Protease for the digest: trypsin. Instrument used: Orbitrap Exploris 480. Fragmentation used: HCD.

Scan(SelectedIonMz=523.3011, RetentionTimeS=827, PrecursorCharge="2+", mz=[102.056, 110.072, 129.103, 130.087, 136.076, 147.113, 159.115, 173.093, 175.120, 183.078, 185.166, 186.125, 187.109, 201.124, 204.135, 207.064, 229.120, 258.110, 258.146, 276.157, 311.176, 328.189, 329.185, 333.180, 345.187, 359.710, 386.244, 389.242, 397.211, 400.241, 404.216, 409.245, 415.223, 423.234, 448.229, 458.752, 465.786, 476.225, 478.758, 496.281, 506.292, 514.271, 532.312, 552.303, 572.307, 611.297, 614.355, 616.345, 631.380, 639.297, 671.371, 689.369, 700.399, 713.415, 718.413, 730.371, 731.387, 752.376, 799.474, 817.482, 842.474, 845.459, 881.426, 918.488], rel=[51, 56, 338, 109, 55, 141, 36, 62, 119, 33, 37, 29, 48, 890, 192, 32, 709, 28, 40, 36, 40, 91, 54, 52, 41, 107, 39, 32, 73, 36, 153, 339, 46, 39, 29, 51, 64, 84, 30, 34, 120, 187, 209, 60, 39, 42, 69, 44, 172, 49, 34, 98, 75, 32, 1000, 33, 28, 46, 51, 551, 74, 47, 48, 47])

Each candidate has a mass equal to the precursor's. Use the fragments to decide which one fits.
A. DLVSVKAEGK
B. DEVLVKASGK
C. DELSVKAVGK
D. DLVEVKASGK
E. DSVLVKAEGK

Option A: DLVSVKAEGK.

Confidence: very high, 99%
Assignments: 102.056: imm. E; 129.103: y1-H2O; 130.087: y1-NH3; 147.113: y1; 186.125: y2-H2O; 187.109: y2-NH3; 201.124: a2; 204.135: y2; 229.120: b2; 258.146: y5-NH3(2+); 328.189: b3; 329.185: internal-KAE; 333.180: y3; 359.710: y7(2+); 386.244: internal-SVKA; 397.211: b4-H2O; 400.241: y8-H2O(2+); 404.216: y4; 409.245: y8(2+); 415.223: b4; 465.786: y9(2+); 496.281: b5-H2O; 532.312: y5; 614.355: y6-NH3; 631.380: y6; 700.399: y7-H2O; 718.413: y7; 799.474: y8-H2O; 817.482: y8; 842.474: b8
Probably co-isolated: EAGVHYLEK [z=2] - 258.110: b3; 276.157: y2; 389.242: y3; 552.303: y4; 689.369: y5; 845.459: y7